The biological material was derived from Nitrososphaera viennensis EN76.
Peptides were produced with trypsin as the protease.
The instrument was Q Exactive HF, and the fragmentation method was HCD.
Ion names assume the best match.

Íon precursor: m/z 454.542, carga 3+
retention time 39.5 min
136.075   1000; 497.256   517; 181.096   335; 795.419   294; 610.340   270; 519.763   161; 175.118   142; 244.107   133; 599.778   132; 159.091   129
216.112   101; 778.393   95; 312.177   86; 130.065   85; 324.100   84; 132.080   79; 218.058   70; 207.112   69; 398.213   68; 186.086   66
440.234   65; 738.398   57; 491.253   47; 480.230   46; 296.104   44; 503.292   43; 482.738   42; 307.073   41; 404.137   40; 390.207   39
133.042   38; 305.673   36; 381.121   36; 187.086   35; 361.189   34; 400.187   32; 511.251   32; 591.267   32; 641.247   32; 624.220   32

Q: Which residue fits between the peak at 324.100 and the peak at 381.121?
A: The distance between the peaks is 57.021, which fits the residue mass of glycine (G), 57.021.

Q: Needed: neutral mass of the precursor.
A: The neutral mass is 1360.604 Da, from (m/z − 1.00728) × 3.

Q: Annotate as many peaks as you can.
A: 133.042 imm(C(cam)) | 136.075 imm(Y) | 159.091 imm(W) | 175.118 y1+ | 186.086 internal GQ | 216.112 internal GW-CO | 218.058 internal C(cam)G | 244.107 internal GW | 296.104 a2+ | 305.673 y5++ | 312.177 y2+ | 324.100 b2+ | 361.189 y6-NH3++ | 381.121 b3+ | 398.213 y7++ | 400.187 y10+++ | 404.137 internal C(cam)GW | 440.234 y3+ | 480.230 y4-NH3+ | 482.738 y8-NH3++ | 491.253 y8++ | 497.256 y4+ | 511.251 y9-NH3++ | 519.763 y9++ | 591.267 y10-NH3++ | 599.778 y10++ | 610.340 y5+ | 624.220 b5+ | 738.398 y6+ | 778.393 y7-NH3+ | 795.419 y7+

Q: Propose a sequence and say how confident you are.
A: YC(cam)GWGQIGQHR
Match probability: 0.99